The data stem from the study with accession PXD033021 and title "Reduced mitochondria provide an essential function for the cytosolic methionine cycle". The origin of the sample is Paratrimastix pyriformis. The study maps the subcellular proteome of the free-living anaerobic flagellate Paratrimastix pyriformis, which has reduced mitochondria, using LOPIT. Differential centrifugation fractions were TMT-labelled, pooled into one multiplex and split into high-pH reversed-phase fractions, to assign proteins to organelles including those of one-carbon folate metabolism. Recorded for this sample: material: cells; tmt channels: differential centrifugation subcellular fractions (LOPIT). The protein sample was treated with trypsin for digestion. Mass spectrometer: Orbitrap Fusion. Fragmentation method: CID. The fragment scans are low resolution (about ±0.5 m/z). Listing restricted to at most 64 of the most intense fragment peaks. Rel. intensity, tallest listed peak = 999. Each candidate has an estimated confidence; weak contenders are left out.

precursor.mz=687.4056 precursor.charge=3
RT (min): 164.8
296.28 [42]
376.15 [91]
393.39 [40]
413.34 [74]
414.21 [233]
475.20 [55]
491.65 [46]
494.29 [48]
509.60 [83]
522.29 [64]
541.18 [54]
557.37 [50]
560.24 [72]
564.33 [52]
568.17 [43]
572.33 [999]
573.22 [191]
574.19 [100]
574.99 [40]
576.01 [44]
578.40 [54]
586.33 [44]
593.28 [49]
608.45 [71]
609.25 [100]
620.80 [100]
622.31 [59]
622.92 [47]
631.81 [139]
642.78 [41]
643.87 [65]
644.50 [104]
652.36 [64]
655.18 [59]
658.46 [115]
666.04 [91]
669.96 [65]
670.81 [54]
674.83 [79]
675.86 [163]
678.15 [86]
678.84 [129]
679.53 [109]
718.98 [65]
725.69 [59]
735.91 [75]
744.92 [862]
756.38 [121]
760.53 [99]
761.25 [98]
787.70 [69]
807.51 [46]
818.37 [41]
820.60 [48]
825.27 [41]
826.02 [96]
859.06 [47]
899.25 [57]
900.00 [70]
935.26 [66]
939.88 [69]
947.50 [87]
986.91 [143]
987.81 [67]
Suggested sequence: [TMT6plex]-LTW[Trp->Kynurenin]LAEAEDLLPVK[TMT6plex]
Estimated probability: 80%
Alternative assignments: anything else (confidence 20%)
Interpreted peaks:
376.15,y1
475.20,y2
572.33,y3
557.37,y8(2+)
818.37,b5
947.50,b6
509.60,b7(2+)
631.81,b9(2+)
744.92,b11(2+)
679.53,b10-18(2+)
573.22,y3 13C